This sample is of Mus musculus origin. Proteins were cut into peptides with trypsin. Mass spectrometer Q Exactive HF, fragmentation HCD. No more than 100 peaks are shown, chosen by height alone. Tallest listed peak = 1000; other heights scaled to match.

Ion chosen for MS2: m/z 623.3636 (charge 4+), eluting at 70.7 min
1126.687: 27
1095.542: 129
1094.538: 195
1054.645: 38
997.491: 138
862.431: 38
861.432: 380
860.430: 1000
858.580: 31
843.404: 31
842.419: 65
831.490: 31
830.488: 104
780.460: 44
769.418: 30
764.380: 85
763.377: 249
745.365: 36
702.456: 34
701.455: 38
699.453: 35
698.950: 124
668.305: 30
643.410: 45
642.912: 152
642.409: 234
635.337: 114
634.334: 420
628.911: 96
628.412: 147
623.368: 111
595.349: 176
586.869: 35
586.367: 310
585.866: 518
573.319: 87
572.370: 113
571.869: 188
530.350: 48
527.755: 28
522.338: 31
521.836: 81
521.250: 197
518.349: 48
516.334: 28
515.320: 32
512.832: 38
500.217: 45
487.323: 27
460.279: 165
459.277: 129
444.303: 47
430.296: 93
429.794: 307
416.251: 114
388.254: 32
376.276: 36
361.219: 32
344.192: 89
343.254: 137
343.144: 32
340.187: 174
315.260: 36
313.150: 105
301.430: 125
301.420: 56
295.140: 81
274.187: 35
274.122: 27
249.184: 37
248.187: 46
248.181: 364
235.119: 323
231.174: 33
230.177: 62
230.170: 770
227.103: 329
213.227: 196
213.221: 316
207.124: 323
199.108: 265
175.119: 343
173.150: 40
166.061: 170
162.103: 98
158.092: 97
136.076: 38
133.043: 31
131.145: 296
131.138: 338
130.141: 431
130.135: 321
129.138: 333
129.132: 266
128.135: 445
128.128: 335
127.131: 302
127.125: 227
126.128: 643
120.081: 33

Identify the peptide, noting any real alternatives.
[TMT6plex]-LTGK[TMT6plex]PSQILPHPELC[Carbamidomethyl]SVR
Certainty: almost certain, 99%

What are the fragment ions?
126.13 = tag reporter; 127.13 = tag reporter; 127.13 = tag reporter; 128.13 = tag reporter; 128.14 = tag reporter; 129.13 = tag reporter; 129.14 = tag reporter; 130.14 = tag reporter; 130.14 = tag reporter; 131.14 = tag reporter; 131.15 = tag reporter; 133.04 = imm(C(cam)); 158.09 = y(1)-NH3+; 175.12 = y(1)+; 199.11 = internal PE-CO; 207.12 = internal PH-CO; 227.10 = internal PE; 230.17 = intact tag; 231.17 = intact tag iso1; 235.12 = internal PH; 274.12 = internal LC[Carbamidomethyl]; 274.19 = y(2)+; 295.14 = internal PSQ-H2O; 313.15 = internal PSQ; 315.26 = a(1)+; 340.19 = internal PEL; 343.25 = b(1)+; 344.19 = y(3)-NH3+; 361.22 = y(3)+; 429.79 = b(4)++; 430.30 = b(4)++ iso1; 444.30 = b(2)+; 500.22 = internal PELC[Carbamidomethyl]; 512.83 = b(6)-H2O++; 516.33 = internal TGK[TMT6plex]; 521.25 = y(4)+; 521.84 = b(6)++; 522.34 = b(6)++ iso1; 585.87 = b(7)++; 586.37 = b(7)++ iso1; 586.87 = b(7)++ iso2; 634.33 = y(5)+; 635.34 = y(5)+ iso1; 642.41 = b(8)++; 642.91 = b(8)++ iso1; 643.41 = b(8)++ iso2; 698.95 = b(9)++; 699.45 = b(9)++ iso1; 745.37 = y(6)-H2O+; 763.38 = y(6)+; 764.38 = y(6)+ iso1; 842.42 = y(7)-H2O+; 843.40 = y(7)-NH3+; 858.58 = b(4)+; 860.43 = y(7)+; 861.43 = y(7)+ iso1; 862.43 = y(7)+ iso2; 997.49 = y(8)+; 1094.54 = y(9)+; 1095.54 = y(9)+ iso1